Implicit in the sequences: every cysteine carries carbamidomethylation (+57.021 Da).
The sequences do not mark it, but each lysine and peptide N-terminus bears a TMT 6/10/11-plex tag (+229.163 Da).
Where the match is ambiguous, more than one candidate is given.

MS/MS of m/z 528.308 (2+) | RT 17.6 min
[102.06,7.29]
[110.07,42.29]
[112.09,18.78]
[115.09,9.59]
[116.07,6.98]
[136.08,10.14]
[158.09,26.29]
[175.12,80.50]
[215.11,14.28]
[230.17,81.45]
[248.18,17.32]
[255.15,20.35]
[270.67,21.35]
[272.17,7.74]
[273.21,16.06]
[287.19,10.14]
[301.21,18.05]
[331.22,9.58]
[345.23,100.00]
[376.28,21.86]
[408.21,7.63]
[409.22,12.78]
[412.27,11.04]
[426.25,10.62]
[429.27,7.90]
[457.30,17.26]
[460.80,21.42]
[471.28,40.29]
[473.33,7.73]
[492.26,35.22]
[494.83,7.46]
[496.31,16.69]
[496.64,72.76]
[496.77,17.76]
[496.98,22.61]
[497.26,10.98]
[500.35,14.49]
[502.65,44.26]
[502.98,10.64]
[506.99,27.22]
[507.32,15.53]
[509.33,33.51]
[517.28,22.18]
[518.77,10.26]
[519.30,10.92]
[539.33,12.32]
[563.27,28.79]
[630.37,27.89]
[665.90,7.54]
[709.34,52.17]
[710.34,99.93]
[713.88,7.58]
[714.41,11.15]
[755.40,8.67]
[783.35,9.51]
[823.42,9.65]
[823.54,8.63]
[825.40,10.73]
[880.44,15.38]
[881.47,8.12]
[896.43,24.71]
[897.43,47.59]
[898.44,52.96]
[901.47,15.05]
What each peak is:
102.06	immonium E
112.09	immonium R-NH3
158.09	y1-NH3
175.12	y1
215.11	y2-NH3
230.17	whole tag
273.21	a1
301.21	b1
409.22	y4-NH3
426.25	y4
517.28	b3
519.30	p-H2O++
539.33	y5
630.37	b4
Ranking:
1. ASELPPGR, probability 95%
Mods: only the fixed ones; Calculated mass: 1054.5974 Da; Matched intensity: 24%; Bond coverage: 4 of 7

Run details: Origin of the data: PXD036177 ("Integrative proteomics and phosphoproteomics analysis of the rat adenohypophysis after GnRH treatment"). Source species: Rattus norvegicus. Proteins were proteolysed with trypsin. Tandem mass spectra were obtained on Q Exactive HF by means of HCD fragmentation.